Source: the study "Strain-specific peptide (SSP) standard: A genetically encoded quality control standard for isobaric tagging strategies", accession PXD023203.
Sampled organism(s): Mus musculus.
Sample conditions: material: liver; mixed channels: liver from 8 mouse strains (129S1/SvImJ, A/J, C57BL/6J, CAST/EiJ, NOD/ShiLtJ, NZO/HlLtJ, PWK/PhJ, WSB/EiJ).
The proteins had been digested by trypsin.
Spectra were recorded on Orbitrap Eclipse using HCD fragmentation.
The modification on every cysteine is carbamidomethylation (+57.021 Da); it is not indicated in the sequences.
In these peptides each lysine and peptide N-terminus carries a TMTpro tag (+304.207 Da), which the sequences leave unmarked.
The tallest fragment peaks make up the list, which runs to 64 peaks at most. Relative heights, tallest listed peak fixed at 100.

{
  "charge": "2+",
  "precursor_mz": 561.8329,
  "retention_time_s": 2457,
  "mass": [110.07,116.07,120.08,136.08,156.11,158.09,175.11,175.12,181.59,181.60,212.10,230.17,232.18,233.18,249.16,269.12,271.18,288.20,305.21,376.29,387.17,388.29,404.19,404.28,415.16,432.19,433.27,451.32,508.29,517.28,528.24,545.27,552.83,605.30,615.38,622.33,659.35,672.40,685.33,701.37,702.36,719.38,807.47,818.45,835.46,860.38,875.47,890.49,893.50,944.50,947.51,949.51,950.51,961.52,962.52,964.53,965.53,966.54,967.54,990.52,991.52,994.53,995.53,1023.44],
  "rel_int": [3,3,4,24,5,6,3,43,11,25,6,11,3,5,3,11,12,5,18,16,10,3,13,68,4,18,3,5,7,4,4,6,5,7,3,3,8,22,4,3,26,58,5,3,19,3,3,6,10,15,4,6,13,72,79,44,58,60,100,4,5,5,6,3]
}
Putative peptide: VPNGYLR, 99%
Modifications: only the fixed ones; Molecular formula: C45[13C]7H84N12[15N]2O13; Theoretical neutral mass: 1121.6518 Da; Backbone bonds with an ion: 6 of 6; Source protein: Tartrate-resistant acid phosphatase type 5 (Acp5, Q05117); Location: 276-282; Stretches of unproven order: none
Ions assigned:
ion	m/z
Y immonium	136.08
y_1-NH3	158.09
y_1	175.12
PNG internal	269.12
y_2-NH3	271.18
y_2	288.20
cleaved tag	305.21
a_1	376.29
b_1	404.28
PNGY internal	432.19
y_4	508.29
PNGYL internal	545.27
parent-H2O²⁺	552.83
y_5-NH3	605.30
b_3	615.38
y_5	622.33
b_4	672.40
y_6-NH3	702.36
y_6	719.38
a_5	807.47
b_5	835.46